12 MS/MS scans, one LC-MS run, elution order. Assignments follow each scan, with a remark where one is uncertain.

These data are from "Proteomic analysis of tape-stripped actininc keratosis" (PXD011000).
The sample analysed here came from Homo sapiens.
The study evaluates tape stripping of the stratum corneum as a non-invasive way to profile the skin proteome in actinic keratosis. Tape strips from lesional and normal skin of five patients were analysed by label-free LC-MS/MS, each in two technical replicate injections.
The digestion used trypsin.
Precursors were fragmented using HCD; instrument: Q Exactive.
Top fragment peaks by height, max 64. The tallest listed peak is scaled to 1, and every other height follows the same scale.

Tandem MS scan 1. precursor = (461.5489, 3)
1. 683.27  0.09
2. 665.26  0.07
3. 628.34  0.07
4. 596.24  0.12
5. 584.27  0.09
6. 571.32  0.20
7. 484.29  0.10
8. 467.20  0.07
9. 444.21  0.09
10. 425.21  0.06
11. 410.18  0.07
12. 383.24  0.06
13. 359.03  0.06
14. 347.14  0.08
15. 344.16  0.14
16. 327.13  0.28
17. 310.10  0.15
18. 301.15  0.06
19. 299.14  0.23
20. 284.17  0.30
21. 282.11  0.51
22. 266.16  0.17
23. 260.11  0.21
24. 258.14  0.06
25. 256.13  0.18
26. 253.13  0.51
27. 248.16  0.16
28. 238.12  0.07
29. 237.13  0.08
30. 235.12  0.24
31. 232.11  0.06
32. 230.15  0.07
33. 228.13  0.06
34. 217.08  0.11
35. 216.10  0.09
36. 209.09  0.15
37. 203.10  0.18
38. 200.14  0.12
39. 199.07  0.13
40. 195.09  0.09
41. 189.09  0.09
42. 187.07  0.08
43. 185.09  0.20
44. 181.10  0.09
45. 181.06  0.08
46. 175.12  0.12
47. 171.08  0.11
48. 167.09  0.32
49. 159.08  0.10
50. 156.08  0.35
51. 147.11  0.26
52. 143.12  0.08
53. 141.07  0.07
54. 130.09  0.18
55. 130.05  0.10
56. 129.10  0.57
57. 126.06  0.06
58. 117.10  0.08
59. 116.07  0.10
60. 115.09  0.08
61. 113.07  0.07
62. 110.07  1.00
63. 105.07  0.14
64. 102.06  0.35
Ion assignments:
147.11 → y1 +K
284.17 → y2 +H
383.24 → y3 +V
484.29 → y4 +T
571.32 → y5 +S
584.27 → y10^2+
216.10 → b2 +SQ
410.18 → b3 +H(+57.02)
467.20 → b4 +G
596.24 → b5 +E
683.27 → b6 +S
129.10 → y1-18
130.09 → y1-17
266.16 → y2-18
199.07 → b2-17
665.26 → b6-18
425.21 → internal STVH
102.06 → imm E
110.07 → imm H
Proposed peptides:
#1 SQH(+57.02)GESESTVHK	medium, 70%
Observed mass: 1381.625 Da

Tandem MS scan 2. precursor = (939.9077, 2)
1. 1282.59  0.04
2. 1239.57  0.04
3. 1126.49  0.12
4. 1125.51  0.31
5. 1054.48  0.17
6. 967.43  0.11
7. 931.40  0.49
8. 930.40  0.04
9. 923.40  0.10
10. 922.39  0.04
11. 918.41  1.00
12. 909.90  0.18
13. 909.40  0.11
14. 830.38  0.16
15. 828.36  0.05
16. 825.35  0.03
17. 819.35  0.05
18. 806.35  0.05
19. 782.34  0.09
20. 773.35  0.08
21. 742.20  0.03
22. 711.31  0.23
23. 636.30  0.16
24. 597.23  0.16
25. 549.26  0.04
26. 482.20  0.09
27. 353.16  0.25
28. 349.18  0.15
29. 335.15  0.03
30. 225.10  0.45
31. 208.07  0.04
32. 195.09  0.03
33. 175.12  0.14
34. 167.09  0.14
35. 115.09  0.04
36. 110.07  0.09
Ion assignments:
175.12 → y1 +R
349.18 → y3 +SS
549.26 → y5 +AE
636.30 → y6 +S
773.35 → y7 +H
830.38 → y8 +G
967.43 → y9 +H
1125.51 → y11 +AS
225.10 → b2 +SH
353.16 → b3 +Q
482.20 → b4 +E
597.23 → b5 +D
335.15 → b3-18
806.35 → b7-18
167.09 → internal HG-28
195.09 → internal HG
110.07 → imm H
Proposed peptides:
#1 SHQEDRASHGHSAESSR selected as M+1	medium, 80%
#2 SHQ(+0.98)EDRASHGHSAESSR	very low, 10%
The 1 Da shift has two readings: isotope or deamidation.
Protein: Filaggrin (FLG, P20930)
Residues: 1635-1651
Species: Homo sapiens
Observed mass: 1877.801 Da (M+1 peak)

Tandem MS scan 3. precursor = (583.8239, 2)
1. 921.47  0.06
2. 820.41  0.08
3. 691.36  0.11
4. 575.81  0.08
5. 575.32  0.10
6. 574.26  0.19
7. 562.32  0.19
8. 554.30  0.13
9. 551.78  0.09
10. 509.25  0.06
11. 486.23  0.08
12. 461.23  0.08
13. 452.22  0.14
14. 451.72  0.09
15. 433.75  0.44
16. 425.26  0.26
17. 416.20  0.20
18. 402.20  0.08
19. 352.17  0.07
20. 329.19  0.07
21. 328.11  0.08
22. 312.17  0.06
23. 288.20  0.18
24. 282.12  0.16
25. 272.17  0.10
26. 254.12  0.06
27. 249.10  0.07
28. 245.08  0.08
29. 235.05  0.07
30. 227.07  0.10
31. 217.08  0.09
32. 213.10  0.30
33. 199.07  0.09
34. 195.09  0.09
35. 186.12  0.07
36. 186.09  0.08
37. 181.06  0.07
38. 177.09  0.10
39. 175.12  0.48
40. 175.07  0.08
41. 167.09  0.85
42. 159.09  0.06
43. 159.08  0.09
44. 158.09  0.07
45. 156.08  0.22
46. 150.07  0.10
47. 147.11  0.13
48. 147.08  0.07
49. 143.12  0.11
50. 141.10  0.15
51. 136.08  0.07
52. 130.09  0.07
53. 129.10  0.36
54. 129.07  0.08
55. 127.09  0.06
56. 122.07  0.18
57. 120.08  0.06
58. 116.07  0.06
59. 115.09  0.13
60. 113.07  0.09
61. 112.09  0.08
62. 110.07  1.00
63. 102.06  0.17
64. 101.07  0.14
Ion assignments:
175.12 → y1 +R
329.19 → y3 +PG
554.30 → y5 +PQ
433.75 → y8^2+ +VGR
186.12 → b1 +(+57.02)-K
158.09 → y1-17
312.17 → y3-17
101.07 → imm Q
112.09 → imm R-17
Proposed peptides:
#1 (+57.02)-KDVGRPQPGR	very low, 20%
#2 KD(+57.02)VGRPQPGR	very low, 15%
The doubt is over which residue is modified.
Observed mass: 1165.633 Da

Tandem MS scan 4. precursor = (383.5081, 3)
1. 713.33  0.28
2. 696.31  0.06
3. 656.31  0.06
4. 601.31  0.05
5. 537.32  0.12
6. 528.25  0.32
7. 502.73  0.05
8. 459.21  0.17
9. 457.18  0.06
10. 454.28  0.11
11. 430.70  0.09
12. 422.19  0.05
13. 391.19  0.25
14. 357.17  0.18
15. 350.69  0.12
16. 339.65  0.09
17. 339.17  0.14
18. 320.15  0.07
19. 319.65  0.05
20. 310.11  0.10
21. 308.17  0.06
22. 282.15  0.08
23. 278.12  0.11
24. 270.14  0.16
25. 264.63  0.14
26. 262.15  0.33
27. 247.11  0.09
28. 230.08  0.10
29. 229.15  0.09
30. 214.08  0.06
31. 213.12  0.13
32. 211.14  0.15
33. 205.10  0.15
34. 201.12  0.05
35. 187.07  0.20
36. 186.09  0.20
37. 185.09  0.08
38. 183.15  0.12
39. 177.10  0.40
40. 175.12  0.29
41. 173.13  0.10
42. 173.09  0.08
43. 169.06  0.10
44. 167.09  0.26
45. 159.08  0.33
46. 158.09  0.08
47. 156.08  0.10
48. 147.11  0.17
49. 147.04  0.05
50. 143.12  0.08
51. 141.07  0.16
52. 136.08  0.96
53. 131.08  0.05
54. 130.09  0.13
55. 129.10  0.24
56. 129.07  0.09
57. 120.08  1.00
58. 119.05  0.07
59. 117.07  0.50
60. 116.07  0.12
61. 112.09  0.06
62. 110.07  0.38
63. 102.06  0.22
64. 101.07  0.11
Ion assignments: no assignments
Proposed peptides: no peptide assigned
Observed mass: 1147.502 Da

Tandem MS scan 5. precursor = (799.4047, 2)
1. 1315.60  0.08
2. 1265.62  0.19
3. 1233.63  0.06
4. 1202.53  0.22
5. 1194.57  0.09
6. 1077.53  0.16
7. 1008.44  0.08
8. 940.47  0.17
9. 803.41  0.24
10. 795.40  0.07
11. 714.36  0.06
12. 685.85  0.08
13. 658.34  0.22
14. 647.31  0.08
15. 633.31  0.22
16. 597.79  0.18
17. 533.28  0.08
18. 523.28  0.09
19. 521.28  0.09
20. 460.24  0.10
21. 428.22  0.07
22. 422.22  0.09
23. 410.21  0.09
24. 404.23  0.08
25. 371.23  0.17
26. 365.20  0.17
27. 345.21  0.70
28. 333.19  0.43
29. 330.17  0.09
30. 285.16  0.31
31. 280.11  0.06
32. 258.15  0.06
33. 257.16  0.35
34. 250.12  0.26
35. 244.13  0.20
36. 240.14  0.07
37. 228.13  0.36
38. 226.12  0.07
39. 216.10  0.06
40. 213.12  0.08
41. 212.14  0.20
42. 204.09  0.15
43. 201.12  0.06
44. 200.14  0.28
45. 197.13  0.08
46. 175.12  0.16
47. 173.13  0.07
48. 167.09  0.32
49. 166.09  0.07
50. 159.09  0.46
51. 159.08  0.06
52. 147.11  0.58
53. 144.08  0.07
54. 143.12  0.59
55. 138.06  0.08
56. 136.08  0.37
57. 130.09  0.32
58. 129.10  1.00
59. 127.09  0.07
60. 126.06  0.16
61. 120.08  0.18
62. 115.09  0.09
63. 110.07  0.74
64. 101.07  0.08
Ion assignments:
147.11 → y1 +K
333.19 → y2 +W
404.23 → y3 +A
533.28 → y4 +E
647.31 → y5 +N
803.41 → y7 +GV
940.47 → y8 +H
1077.53 → y9 +H
1233.63 → y11 +GV
685.85 → y12^2+ +H
714.36 → y13^2+ +G
228.13 → b2 +(+57.02)-LG
365.20 → b3 +H
422.22 → b4 +G
521.28 → b5 +V
658.34 → b6 +H
795.40 → b7 +H
1194.57 → b11
597.79 → b11^2+
1265.62 → b12 +A
633.31 → b12^2+
129.10 → y1-18
130.09 → y1-17
143.12 → a1
200.14 → a2
110.07 → imm H
159.09 → imm W
Proposed peptides:
#1 (+57.02)-LGHGVHHGVNEAWK	medium, 80%
Observed mass: 1596.795 Da

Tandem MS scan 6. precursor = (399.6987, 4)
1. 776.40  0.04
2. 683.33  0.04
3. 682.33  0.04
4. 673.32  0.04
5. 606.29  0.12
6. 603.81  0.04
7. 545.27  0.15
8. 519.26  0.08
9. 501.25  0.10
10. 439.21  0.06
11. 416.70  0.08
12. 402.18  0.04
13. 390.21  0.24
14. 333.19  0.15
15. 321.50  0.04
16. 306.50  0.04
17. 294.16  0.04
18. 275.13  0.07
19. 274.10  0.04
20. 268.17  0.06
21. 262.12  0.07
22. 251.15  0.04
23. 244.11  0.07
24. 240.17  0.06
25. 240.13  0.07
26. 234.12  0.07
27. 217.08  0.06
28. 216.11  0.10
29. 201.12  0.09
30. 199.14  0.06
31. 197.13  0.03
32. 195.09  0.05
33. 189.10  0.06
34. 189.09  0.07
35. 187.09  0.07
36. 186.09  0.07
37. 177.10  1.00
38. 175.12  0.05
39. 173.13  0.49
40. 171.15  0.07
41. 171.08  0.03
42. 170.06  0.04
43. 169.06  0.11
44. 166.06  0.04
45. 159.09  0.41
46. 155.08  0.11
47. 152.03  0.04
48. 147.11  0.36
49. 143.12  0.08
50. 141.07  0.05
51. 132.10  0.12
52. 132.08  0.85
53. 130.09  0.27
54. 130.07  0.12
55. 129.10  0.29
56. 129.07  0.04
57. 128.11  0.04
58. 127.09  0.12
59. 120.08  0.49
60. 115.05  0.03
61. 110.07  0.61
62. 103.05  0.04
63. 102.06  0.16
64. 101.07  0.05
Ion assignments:
147.11 → y1 +K
333.19 → y2 +W
390.21 → y3 +G
519.26 → y4 +E
606.29 → y5 +S
776.40 → y7 +GL
603.81 → y11^2+
262.12 → b2 +(+57.02)-FG
683.33 → b6
439.21 → b8^2+ +HG
129.10 → y1-18
130.09 → y1-17
501.25 → y4-18
244.11 → b2-18
177.10 → a1
234.12 → a2
173.13 → internal LS-28
186.09 → internal GQ
189.09 → internal SE-28
195.09 → internal HG
201.12 → internal LS
217.08 → internal SE
274.10 → internal SEG
275.13 → internal HH
294.16 → internal GVH
101.07 → imm Q
102.06 → imm E
110.07 → imm H
120.08 → imm F
159.09 → imm W
Proposed peptides:
#1 (+57.02)-FGQGVHHGLSEGWK	medium, 65%
Observed mass: 1594.766 Da

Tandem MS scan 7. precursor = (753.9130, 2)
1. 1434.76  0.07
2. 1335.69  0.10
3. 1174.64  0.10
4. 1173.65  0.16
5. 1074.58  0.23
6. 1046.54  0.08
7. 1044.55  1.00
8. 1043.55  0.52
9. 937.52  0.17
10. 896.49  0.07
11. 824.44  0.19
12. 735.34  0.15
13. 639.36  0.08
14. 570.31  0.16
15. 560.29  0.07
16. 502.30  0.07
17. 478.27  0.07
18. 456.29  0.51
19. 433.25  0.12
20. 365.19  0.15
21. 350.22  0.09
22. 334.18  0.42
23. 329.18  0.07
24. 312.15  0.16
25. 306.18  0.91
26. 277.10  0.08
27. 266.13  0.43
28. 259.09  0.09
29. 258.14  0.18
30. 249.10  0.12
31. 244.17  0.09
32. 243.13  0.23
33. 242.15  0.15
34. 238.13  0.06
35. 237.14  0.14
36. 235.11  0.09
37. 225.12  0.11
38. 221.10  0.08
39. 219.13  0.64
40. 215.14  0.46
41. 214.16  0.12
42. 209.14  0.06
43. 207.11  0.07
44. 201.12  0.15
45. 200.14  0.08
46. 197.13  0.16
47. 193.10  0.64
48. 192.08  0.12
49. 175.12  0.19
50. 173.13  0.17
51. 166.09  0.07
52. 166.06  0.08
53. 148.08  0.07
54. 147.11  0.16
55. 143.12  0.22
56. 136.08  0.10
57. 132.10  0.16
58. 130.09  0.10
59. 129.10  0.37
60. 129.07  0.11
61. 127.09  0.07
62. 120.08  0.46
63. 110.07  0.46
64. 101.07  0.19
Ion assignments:
147.11 → y1 +K
502.30 → y4 +NLQ
639.36 → y5 +H
824.44 → y7 +GQ
937.52 → y8 +L
1074.58 → y9 +H
1173.65 → y10 +V
334.18 → b2 +(+57.02)-YI
433.25 → b3 +V
570.31 → b4 +H
560.29 → b9^2+
129.10 → y1-18
130.09 → y1-17
258.14 → y2-17
193.10 → a1
306.18 → a2
350.22 → internal IVH
365.19 → internal HNL
101.07 → imm Q
110.07 → imm H
136.08 → imm Y
Proposed peptides:
#1 (+57.02)-YIVHLGQHNLQK	low, 55%
Observed mass: 1505.811 Da

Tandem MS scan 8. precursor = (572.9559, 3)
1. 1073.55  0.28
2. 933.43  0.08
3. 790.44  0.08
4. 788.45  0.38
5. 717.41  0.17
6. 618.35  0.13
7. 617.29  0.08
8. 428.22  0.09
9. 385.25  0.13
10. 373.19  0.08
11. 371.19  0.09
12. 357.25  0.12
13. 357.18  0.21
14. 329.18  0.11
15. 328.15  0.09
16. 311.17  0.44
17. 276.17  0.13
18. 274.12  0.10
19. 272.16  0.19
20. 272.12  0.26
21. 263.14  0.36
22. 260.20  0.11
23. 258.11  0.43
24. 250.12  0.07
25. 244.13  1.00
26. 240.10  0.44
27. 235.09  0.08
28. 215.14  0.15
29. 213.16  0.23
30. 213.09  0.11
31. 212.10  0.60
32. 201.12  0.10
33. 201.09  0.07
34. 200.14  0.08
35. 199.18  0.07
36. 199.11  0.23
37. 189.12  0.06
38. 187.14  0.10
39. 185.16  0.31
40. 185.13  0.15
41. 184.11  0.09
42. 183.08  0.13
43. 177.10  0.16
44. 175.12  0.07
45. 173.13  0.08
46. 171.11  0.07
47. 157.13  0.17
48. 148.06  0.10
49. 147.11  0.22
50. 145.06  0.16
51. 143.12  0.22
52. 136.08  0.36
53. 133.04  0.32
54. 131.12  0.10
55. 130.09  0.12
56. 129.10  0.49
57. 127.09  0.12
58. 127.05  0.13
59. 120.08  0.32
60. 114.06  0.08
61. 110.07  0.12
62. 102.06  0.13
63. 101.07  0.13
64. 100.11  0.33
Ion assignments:
147.11 → y1 +K
790.44 → y7
1073.55 → y10 +PDA
617.29 → y11^2+ +C(+57.02)
272.12 → b2 +(+57.02)-DV
371.19 → b3 +V
129.10 → y1-18
130.09 → y1-17
145.06 → a1
244.13 → a2
102.06 → imm E
133.04 → imm C(cam)
Proposed peptides:
#1 (+57.02)-DVVIC(+57.02)PDASLEDAKK	very low, 25%
#2 D(+57.02)VVIC(+57.02)PDASLEDAKK	very low, 5%
The doubt is over which residue is modified.
Observed mass: 1715.846 Da

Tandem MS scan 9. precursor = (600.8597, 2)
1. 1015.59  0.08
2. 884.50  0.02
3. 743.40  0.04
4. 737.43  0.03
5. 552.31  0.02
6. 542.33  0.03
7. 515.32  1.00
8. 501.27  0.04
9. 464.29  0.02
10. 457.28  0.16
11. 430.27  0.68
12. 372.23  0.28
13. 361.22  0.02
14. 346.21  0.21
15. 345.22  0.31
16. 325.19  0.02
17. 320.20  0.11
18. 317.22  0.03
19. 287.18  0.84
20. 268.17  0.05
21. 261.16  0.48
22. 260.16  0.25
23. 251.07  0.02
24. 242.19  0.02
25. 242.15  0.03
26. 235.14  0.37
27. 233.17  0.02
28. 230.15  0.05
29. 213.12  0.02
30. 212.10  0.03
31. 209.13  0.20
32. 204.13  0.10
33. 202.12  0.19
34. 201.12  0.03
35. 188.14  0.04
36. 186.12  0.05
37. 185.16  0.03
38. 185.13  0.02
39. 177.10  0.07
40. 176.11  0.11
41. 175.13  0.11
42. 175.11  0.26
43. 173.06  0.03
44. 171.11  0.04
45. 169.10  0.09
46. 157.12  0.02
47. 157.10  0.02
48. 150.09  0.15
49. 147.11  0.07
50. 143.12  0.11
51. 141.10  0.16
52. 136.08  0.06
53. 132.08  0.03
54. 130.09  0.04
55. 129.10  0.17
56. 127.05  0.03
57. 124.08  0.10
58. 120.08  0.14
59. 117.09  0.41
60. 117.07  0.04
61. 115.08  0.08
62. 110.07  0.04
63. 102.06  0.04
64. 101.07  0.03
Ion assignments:
147.11 → y1 +K
204.13 → y2 +G
317.22 → y3 +L
464.29 → y4 +F
346.21 → y6^2+ +QV
1015.59 → y9 +PNL
186.12 → b1 +(+57.02)-K
737.43 → b6
884.50 → b7 +F
129.10 → y1-18
130.09 → y1-17
101.07 → imm Q
120.08 → imm F
Proposed peptides:
#1 (+57.02)-KPNLQVFLGK	very low, 25%
#2 K(+57.02)PNLQVFLGK	very low, 10%
The doubt is over which residue is modified.
Observed mass: 1199.705 Da

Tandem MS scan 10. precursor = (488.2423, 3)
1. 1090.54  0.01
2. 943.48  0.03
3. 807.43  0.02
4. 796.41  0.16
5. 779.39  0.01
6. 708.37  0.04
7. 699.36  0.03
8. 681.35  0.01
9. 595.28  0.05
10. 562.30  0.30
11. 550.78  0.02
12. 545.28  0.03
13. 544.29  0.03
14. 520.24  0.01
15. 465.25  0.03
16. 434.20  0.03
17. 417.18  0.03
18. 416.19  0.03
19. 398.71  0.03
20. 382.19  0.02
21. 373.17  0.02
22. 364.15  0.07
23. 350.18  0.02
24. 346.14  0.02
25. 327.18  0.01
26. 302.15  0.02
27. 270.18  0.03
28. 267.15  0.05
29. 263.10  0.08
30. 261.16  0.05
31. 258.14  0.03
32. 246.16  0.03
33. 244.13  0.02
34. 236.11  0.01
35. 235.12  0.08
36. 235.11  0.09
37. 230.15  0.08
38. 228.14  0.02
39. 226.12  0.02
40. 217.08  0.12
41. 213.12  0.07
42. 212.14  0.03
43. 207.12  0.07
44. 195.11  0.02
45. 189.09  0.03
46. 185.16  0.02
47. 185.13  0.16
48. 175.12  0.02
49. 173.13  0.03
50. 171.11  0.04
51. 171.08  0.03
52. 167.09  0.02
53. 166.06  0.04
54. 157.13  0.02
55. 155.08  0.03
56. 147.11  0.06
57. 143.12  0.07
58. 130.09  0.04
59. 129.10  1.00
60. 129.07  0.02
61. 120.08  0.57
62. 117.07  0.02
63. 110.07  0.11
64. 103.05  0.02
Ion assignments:
147.11 → y1 +K
261.16 → y2 +N
465.25 → y4 +GF
562.30 → y5 +P
699.36 → y6 +H
350.18 → y6^2+
796.41 → y7 +P
398.71 → y7^2+
943.48 → y8 +F
1090.54 → y9 +F
258.14 → b2 +(+57.02)-VT
373.17 → b3 +D
520.24 → b4 +F
130.09 → y1-17
244.13 → y2-17
545.28 → y5-17
779.39 → y7-17
129.10 → a1
230.15 → a2
155.08 → internal PG
189.09 → internal TD-28
207.12 → internal PH-28
217.08 → internal TD
235.11 → internal DF-28
235.12 → internal PH
263.10 → internal DF
302.15 → internal PGF
346.14 → internal TDF-18
364.15 → internal TDF
382.19 → internal FPH
416.19 → internal PGFN
110.07 → imm H
120.08 → imm F
Proposed peptides:
#1 (+57.02)-VTDFFPHPGFNK	medium, 70%
Observed mass: 1461.705 Da

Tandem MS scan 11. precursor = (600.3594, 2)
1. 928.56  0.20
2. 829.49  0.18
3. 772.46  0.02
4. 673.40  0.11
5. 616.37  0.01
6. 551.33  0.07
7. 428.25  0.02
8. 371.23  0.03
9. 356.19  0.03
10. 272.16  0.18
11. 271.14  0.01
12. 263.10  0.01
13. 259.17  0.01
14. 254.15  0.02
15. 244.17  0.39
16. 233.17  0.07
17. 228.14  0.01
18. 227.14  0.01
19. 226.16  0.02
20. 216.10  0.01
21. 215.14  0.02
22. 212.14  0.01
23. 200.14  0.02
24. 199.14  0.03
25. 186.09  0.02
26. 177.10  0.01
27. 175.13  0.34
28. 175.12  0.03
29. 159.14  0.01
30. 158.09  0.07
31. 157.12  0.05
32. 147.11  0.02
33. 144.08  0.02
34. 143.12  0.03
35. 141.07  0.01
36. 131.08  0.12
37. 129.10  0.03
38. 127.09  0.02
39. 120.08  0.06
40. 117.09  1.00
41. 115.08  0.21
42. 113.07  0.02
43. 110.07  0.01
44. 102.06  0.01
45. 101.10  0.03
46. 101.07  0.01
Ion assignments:
175.12 → y1 +R
616.37 → y6
673.40 → y7 +G
772.46 → y8 +V
829.49 → y9 +G
928.56 → y10 +V
272.16 → b2 +(+57.02)-TL
371.23 → b3 +V
428.25 → b4 +G
158.09 → y1-17
254.15 → b2-18
131.08 → a1
244.17 → a2
216.10 → internal GAS
228.14 → internal VGA
Proposed peptides:
#1 (+57.02)-TLVGVGASLGLR	medium, 70%
Observed mass: 1198.704 Da

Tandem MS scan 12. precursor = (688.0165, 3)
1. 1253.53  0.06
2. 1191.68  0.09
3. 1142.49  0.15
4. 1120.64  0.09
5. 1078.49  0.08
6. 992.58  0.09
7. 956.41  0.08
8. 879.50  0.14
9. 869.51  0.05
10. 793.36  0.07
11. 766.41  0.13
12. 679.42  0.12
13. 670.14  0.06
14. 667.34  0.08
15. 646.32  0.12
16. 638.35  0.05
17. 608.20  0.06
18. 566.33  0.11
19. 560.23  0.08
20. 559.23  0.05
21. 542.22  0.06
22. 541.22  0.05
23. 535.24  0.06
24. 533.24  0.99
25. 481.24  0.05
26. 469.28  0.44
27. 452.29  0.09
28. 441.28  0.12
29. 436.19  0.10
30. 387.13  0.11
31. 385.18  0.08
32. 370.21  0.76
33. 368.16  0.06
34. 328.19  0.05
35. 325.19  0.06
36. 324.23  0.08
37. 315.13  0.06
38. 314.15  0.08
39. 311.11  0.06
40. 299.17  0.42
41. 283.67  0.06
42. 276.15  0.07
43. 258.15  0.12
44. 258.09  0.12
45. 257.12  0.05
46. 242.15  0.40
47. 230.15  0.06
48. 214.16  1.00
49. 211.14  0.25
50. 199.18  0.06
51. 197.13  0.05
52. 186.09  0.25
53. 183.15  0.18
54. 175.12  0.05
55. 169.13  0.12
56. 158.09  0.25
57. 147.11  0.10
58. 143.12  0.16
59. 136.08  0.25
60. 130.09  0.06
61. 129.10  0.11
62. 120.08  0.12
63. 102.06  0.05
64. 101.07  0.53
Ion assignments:
147.11 → y1 +K
276.15 → y2 +E
436.19 → y3 +C(+57.02)
533.24 → y4 +P
646.32 → y5 +I
793.36 → y6 +M(+15.99)
1142.49 → y9 +GEY
242.15 → b2 +(+57.02)-AI
299.17 → b3 +G
370.21 → b4 +A
469.28 → b5 +V
566.33 → b6 +P
679.42 → b7 +L
129.10 → y1-18
130.09 → y1-17
258.15 → y2-18
1078.49 → y9-64
1253.53 → y10-17
101.07 → a1
214.16 → a2
441.28 → a5
158.09 → internal QG-28
169.13 → internal VP-28
183.15 → internal PL-28
186.09 → internal QG
197.13 → internal VP
211.14 → internal PL
258.09 → internal PC(+57.02)
311.11 → internal YM(+15.99)
315.13 → internal QGE
324.23 → internal PLI
325.19 → internal GAVP
387.13 → internal PC(+57.02)E
638.35 → internal PLIQGE
102.06 → imm E
136.08 → imm Y
Proposed peptides:
#1 (+57.02)-AIGAVPLIQGEYM(+15.99)IPC(+57.02)EK	medium, 75%
Observed mass: 2061.028 Da